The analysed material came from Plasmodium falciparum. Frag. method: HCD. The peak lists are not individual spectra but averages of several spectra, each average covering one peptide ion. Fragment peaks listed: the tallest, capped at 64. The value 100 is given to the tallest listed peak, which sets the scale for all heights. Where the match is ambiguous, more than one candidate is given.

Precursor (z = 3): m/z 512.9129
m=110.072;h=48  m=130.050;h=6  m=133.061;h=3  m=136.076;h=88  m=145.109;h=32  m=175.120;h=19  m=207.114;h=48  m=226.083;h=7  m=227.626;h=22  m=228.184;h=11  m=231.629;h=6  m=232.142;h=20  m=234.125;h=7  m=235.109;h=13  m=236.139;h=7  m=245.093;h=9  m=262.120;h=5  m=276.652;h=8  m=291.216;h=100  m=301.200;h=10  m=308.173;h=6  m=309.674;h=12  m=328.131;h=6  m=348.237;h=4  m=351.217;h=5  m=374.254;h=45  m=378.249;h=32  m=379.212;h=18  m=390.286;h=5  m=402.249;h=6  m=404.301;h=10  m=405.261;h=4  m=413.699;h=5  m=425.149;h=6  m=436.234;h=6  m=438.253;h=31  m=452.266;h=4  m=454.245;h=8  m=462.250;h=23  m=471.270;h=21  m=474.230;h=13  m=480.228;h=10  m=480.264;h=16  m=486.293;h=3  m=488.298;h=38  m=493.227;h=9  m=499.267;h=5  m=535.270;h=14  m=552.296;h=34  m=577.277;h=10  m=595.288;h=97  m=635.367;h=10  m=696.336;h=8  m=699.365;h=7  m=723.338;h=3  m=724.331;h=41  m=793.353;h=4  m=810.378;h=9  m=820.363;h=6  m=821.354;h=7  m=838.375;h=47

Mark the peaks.
291.216 (y1 +K[iTRAQ4plex]); 438.253 (y2 +M[Oxidation]); 552.296 (y3 +N); 276.652 (y3²⁺); 699.365 (y4 +F); 232.142 (b1 +[iTRAQ4plex]-S); 379.212 (b2 +F); 480.264 (b3 +T); 595.288 (b4 +D); 724.331 (b5 +E); 838.375 (b6 +N); 374.254 (y2-CH4SO); 488.298 (y3-CH4SO); 535.270 (y3-NH3); 635.367 (y4-CH4SO); 462.250 (b3-H2O); 577.277 (b4-H2O); 820.363 (b6-H2O); 821.354 (b6-NH3); 351.217 (a2); 452.266 (a3); 696.336 (a5); 810.378 (a6); 234.125 (int. NF-CO); 262.120 (int. NF); 145.109 (intact tag)

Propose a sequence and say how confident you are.
[iTRAQ4plex]-SFTDENFNM[Oxidation]K[iTRAQ4plex] - confident

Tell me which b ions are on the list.
b1, b2, b3, b4, b5 and b6.

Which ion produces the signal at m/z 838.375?
m/z 838.375 is b6: the first 6 residues (SFTDEN), charge 1+.

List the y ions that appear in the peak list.
y1, y2, y3 and y4.